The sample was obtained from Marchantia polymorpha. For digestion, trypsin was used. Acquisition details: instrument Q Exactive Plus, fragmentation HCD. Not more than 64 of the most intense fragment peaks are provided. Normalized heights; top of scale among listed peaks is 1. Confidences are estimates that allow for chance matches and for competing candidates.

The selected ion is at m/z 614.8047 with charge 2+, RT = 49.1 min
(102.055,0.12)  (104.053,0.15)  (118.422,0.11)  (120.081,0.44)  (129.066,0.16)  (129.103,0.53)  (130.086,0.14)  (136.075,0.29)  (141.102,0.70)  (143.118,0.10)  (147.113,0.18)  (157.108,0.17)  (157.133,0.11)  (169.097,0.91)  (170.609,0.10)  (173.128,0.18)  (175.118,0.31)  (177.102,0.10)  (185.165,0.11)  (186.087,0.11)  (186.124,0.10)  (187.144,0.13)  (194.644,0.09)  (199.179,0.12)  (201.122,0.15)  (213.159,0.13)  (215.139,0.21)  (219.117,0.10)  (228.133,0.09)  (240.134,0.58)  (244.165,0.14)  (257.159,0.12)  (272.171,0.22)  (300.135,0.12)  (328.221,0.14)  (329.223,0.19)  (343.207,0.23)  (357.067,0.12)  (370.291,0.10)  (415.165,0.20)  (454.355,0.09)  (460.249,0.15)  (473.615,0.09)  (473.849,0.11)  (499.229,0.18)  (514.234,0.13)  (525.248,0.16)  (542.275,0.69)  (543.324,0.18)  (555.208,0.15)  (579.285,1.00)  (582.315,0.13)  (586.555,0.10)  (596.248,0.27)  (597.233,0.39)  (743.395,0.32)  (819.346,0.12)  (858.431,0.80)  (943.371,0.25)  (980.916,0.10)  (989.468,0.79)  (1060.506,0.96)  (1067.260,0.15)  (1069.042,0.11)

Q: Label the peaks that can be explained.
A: 175.118 y1 +R | 272.171 y2 +P | 343.207 y3 +A | 543.324 y5 +SI | 743.395 y7 +EA | 858.431 y8 +D | 989.468 y9 +M | 1060.506 y10 +A | 579.285 y11^2 +P | 169.097 b2 +AP | 240.134 b3 +A | 157.108 y1-H2O | 597.233 b6-H2O | 141.102 a2 | 173.128 int. SI-CO | 201.122 int. SI | 300.135 int. PAM | 415.165 int. PAMD | 102.055 imm E | 104.053 imm M

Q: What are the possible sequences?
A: APAMDEASIAPR (0.99)

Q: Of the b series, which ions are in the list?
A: b2 and b3.

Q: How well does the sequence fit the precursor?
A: By calculation the m/z is 614.8032, which means an error of +2.5 ppm.

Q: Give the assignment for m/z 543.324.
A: The peak at m/z 543.324 is the ion y5, which here means the last 5 residues (SIAPR), charge 1+.